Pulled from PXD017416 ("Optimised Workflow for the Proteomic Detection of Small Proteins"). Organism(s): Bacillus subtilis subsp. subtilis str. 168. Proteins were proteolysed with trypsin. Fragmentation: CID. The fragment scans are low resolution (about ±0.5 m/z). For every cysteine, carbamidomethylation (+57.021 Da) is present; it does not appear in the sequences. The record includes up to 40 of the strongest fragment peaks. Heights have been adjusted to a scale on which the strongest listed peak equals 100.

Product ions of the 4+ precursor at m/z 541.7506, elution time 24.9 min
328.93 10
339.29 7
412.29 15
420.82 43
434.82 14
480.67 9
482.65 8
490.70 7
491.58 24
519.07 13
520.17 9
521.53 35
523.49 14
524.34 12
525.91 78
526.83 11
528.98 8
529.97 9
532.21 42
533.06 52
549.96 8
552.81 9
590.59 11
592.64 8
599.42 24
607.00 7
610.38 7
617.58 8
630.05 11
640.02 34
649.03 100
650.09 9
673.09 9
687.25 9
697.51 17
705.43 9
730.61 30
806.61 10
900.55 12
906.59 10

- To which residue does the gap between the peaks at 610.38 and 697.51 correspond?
  The peaks are 87.13 apart, matching serine (S) with residue mass 87.03.

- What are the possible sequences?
  M[Oxidation]EKNWYVVHTYSGYENK
Chance of being right: 0.98

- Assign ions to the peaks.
  434.82 [b6++], 519.07 [b4 or b12+++], 549.96 [y9++], 599.42 [y10++], 610.38 [y5], 649.03 [y11++], 673.09 [y16+++], 687.25 [b5-H2O], 697.51 [y6], 705.43 [b5], 730.61 [y12++], 806.61 [b13++]

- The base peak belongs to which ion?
  m/z 649.03: y11++, the last 11 residues (VVHTYSGYENK), charge 2+.

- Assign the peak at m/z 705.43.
  The annotation at m/z 705.43 is b5, which stands for the first 5 residues (MEKNW), charge 1+.

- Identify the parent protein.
  Transcription termination/antitermination protein NusG (nusG, Q06795), residues 1 to 17.

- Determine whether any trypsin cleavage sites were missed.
  1 altogether: after K3.